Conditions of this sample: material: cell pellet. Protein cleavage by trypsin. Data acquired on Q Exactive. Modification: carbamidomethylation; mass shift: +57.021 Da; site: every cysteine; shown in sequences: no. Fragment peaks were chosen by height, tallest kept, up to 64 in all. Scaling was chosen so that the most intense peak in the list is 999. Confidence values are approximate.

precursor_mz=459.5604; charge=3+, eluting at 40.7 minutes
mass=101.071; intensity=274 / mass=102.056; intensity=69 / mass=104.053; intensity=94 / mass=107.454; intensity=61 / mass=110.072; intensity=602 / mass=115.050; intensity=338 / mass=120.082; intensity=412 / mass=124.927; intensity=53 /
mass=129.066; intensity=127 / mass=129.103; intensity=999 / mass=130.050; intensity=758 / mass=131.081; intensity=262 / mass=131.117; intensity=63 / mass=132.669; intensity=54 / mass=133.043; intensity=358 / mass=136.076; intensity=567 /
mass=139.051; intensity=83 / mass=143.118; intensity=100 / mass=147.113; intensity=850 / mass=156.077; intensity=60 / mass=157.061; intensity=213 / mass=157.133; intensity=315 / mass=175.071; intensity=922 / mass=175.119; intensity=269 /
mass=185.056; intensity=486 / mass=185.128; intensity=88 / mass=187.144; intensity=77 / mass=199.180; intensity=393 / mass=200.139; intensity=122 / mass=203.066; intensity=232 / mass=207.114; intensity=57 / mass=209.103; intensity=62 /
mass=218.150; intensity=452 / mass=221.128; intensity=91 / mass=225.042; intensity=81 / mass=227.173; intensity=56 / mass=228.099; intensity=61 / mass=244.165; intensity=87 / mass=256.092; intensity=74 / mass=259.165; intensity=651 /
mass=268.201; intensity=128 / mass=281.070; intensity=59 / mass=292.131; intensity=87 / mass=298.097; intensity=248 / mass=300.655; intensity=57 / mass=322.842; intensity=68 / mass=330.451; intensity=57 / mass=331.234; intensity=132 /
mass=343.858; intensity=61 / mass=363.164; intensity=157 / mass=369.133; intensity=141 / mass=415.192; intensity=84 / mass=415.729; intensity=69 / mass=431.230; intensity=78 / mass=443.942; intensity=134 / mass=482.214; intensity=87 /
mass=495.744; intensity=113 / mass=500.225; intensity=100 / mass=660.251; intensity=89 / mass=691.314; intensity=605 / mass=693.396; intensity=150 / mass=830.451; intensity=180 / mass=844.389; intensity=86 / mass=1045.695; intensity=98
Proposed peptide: DSALCHAYQLAK (confidence 99%)
Formula: C59H93N17O19S
Calculated mass: 1375.6554 Da
Precursor mass error: +2.9 ppm
Intensity explained: 50%
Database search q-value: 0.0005
Residues the ladder does not order: D1-S2, A3-L4, A7-Q9
Annotated peaks: imm. Q 101.071, imm. H 110.072, y1-H2O+ 129.103, imm. C(cam) 133.043, imm. Y 136.076, y1+ 147.113, a2+ 175.071, b2-H2O+ 185.056, y2-H2O+ 200.139, b2+ 203.066, y2+ 218.150, b3-H2O+ 256.092, y3+ 331.234, internal-AYQ 363.164, internal-CHA 369.133, y7++ 415.729, internal-ALCH 482.214, y8++ 495.744, internal-HAYQ 500.225, y6+ 693.396, y7+ 830.451